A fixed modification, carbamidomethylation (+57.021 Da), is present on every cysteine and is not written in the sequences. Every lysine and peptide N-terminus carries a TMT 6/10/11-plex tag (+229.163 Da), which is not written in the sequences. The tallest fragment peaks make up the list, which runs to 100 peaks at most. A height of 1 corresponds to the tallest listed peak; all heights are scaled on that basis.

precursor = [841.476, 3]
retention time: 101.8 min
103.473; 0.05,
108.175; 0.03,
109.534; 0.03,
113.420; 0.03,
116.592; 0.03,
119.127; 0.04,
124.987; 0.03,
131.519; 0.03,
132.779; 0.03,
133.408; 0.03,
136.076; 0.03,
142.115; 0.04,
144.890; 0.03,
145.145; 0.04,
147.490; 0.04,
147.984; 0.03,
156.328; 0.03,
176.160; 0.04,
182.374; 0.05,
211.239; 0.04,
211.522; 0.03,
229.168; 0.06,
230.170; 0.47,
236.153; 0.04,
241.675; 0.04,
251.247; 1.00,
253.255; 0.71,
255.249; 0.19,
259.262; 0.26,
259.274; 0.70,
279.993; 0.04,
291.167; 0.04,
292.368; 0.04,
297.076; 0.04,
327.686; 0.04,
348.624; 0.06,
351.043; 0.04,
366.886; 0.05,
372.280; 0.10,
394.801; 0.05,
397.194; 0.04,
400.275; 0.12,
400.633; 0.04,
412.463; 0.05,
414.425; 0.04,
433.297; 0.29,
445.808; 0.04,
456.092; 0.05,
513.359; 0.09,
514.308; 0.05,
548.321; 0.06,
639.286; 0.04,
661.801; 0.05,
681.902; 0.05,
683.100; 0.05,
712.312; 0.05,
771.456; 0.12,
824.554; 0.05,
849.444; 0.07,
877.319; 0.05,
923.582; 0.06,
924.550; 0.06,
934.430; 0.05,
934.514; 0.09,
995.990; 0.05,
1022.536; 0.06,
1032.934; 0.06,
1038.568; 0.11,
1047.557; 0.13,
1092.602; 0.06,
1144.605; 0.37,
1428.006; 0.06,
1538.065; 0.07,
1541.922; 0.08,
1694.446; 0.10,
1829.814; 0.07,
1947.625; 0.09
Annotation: immonium Y (136.076) | cleaved tag (230.170) | a2 (372.280) | b2 (400.275) | y2 (433.297) | b3 (513.359) | y3 (548.321) | b6 (771.456) | y6 (849.444) | b7 (934.514) | y8 (1047.557) | y9 (1144.605)
Proposed peptide: GLLSGNYSKPPTETADGK (0.99)
Backbone bonds with an ion: 9 of 17
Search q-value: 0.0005
Source protein: Ubiquitin carboxyl-terminal hydrolase (MGAL_10B002486, A0A8B6DLY5)
Location: 373-390
Measured neutral mass: 2521.406 Da

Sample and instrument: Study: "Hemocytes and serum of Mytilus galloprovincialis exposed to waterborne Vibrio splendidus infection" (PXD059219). The sample was taken from Mytilus galloprovincialis. The enzyme used for digestion was trypsin. The spectra were recorded on LTQ Orbitrap Elite.